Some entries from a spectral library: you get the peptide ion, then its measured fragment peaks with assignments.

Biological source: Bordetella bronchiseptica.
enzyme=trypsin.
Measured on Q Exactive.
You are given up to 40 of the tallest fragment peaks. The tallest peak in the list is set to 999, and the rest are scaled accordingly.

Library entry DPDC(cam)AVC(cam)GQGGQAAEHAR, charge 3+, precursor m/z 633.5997
{101.071, 675} <imm Q> | {110.072, 662} <imm H> | {129.066, 229} | {129.102, 584} |
{133.043, 684} <imm C(cam)> | {175.119, 884} <y1> | {182.129, 207} | {183.113, 290} |
{185.092, 484} <a2> | {186.087, 297} <internal-GQ> | {200.140, 404} | {201.123, 219} |
{213.087, 702} <b2> | {218.059, 181} <internal-C(cam)G> | {229.118, 191} | {232.074, 265} <internal-C(cam)A> |
{235.086, 302} | {246.157, 440} <y2> | {256.093, 210} | {310.103, 208} <b3-H2O> |
{328.114, 528} <b3> | {346.117, 224} <internal-C(cam)GQ> | {347.101, 231} <internal-DC(cam)A> | {373.116, 213} <internal-PDC(cam)> |
{383.218, 522} <y3> | {444.157, 253} <internal-PDC(cam)A> | {468.171, 238} | {488.146, 196} <b4> |
{512.257, 407} <y4> | {559.182, 476} <b5> | {569.307, 622} | {583.294, 740} <y5> |
{654.332, 999} <y6> | {658.248, 482} <b6> | {782.388, 255} <y7> | {839.407, 283} <y8> |
{879.407, 203} <y9-NH3> | {896.433, 826} <y9> | {974.457, 187} | {1081.512, 213} <y11>
Est. probability: 98%

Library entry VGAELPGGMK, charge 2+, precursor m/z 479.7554
{101.071, 89} <internal-GA-CO> | {102.055, 87} <imm E> | {104.524, 80} | {110.072, 53} |
{120.081, 108} | {129.066, 153} <internal-GA> | {129.102, 253} <a2> | {130.086, 97} <y1-NH3> |
{136.076, 158} | {147.113, 107} <y1> | {155.081, 57} <internal-PG> | {157.097, 479} <b2> |
{157.133, 35} | {171.149, 31} | {173.093, 49} <internal-AE-CO> | {175.119, 77} |
{183.113, 55} | {201.087, 134} <internal-AE> | {207.114, 32} | {212.103, 162} <internal-PGG> |
{215.141, 32} | {228.134, 104} <b3> | {248.505, 29} | {258.109, 163} <internal-GAE> |
{267.145, 78} | {278.154, 44} <y2> | {314.170, 30} <internal-AEL> | {315.148, 86} |
{335.174, 68} <y3> | {343.143, 99} <internal-PGGM> | {371.191, 47} <internal-GAEL> | {392.194, 118} <y4> |
{471.239, 80} <p-NH3(2+)> | {472.255, 30} | {489.250, 999} <y5> | {602.333, 215} <y6> |
{713.351, 30} | {731.379, 122} <y7> | {802.415, 114} <y8> | {859.434, 373} <y9>
Est. probability: 99%

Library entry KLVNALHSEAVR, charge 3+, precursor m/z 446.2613
{101.071, 50} | {104.053, 58} | {110.072, 999} <imm H> | {129.102, 524} |
{130.086, 115} | {136.076, 150} | {147.058, 38} | {147.112, 98} |
{155.118, 149} | {158.092, 109} <y1-NH3> | {175.119, 238} <y1> | {185.165, 121} <internal-LV-CO> |
{186.087, 65} <internal-NA> | {197.165, 110} | {203.121, 66} | {213.159, 50} <internal-LV> |
{214.119, 116} <internal-VN> | {241.118, 56} | {285.155, 122} <internal-VNA> | {301.130, 65} |
{319.173, 40} | {327.202, 60} <internal-LVN> | {345.224, 87} <y3> | {349.683, 92} <y6(2+)> |
{354.156, 66} | {372.165, 47} | {398.238, 40} <internal-LVNA> | {432.256, 39} <b8(2+)> |
{433.213, 65} | {474.270, 68} <y4> | {498.762, 41} <y9(2+)> | {509.226, 52} |
{544.247, 46} | {561.298, 414} <y5> | {674.384, 42} | {698.358, 304} <y6> |
{789.408, 45} | {811.443, 113} <y7> | {882.474, 63} <y8> | {996.526, 78} <y9>
Est. probability: 99%

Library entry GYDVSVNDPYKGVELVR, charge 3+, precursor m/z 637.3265
{119.049, 90} | {120.081, 153} | {129.102, 124} | {136.076, 845} <imm Y> |
{143.118, 47} | {159.112, 190} <internal-VS-CO> | {173.128, 105} | {175.119, 177} <y1> |
{187.107, 331} <internal-VS> | {193.097, 999} <a2> | {201.123, 134} | {214.118, 44} <internal-VN> |
{215.102, 90} <internal-DV> | {221.092, 300} <b2> | {230.076, 47} <internal-ND> | {233.129, 95} |
{233.164, 140} | {261.159, 153} | {279.097, 61} <internal-YD> | {284.123, 62} <internal-DVS-H2O> |
{302.133, 66} <internal-DVS> | {336.118, 313} <b3> | {387.271, 49} <y3> | {389.217, 49} <internal-PYK> |
{416.178, 51} <internal-SVND> | {516.311, 48} <y4> | {530.810, 75} <y9(2+)> | {531.304, 44} |
{645.348, 45} <y11(2+)> | {672.403, 265} <y6> | {738.397, 153} <y13(2+)> | {800.497, 87} <y7> |
{812.465, 132} | {845.453, 48} | {892.378, 46} | {913.515, 64} |
{1013.578, 49} | {1060.613, 243} <y9> | {1175.643, 48} <y10> | {1289.697, 60}
Est. probability: 99%

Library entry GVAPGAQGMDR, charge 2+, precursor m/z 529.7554
{101.071, 89} <imm Q> | {110.072, 116} | {127.087, 149} <internal-PG-CO> | {129.102, 999} <a2> |
{141.102, 120} | {143.118, 838} <internal-VA-CO> | {155.081, 322} <internal-PG> | {157.097, 842} <b2> |
{158.092, 280} <y1-NH3> | {171.113, 400} <internal-VA> | {173.128, 152} | {175.119, 676} <y1> |
{183.113, 112} | {183.149, 184} | {185.165, 279} | {186.087, 296} <internal-QG> |
{214.118, 80} | {226.118, 204} <internal-APG> | {228.134, 135} <b3> | {229.131, 88} |
{257.124, 215} <internal-GAQ> | {285.156, 329} | {317.194, 130} | {356.193, 167} |
{416.192, 398} <y8(2+)> | {478.208, 232} <y4> | {533.268, 523} | {606.266, 162} <y5> |
{632.336, 541} | {647.314, 162} | {677.303, 203} <y6> | {703.373, 522} |
{734.325, 720} <y7> | {760.400, 91} | {774.411, 244} | {831.377, 646} <y8> |
{847.418, 113} | {857.445, 140} | {888.452, 422} | {902.415, 96} <y9>
Est. probability: 99%